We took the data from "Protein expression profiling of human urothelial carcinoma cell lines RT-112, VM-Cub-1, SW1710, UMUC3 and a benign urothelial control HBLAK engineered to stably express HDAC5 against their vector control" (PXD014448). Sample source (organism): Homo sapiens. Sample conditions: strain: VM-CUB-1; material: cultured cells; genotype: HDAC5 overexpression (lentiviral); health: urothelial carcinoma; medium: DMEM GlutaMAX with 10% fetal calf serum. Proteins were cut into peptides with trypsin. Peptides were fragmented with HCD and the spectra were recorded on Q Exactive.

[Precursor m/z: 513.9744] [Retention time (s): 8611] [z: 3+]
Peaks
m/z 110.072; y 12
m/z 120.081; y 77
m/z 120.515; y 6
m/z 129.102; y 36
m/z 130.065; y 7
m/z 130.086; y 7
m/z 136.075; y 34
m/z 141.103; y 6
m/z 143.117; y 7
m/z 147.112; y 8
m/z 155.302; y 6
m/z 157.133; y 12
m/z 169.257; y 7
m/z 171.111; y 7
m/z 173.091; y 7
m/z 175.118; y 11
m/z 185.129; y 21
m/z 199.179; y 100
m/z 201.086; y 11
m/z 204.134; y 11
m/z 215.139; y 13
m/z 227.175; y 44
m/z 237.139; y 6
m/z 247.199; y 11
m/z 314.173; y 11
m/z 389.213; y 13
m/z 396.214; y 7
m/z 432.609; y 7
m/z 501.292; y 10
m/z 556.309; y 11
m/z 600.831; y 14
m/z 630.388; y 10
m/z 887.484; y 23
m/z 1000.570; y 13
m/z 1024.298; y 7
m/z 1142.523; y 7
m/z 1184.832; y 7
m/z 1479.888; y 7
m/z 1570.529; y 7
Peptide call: ILLAELEQLKGQGK (confidence 99%)
Chemical formula: C69H122N18O21 | Theoretical neutral mass: 1538.9032 Da | Share of listed intensity explained: 55% | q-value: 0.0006 | From protein: Vimentin (VIM, P08670) | Position in protein: 130-143 | Order taken from the database: A4-E5, E7-Q8, L9-K10, G11-Q12
Peak labels:
- 129.102: y1-H2O
- 130.086: y1-NH3
- 147.112: y1
- 157.133: internal LA-CO
- 173.091: internal AE-CO
- 185.129: internal LA
- 199.179: a2
- 201.086: internal AE
- 204.134: y2
- 227.175: b2
- 389.213: y4
- 556.309: y10-H2O(2+)
- 600.831: y11(2+)
- 630.388: y6
- 887.484: y8
- 1000.570: y9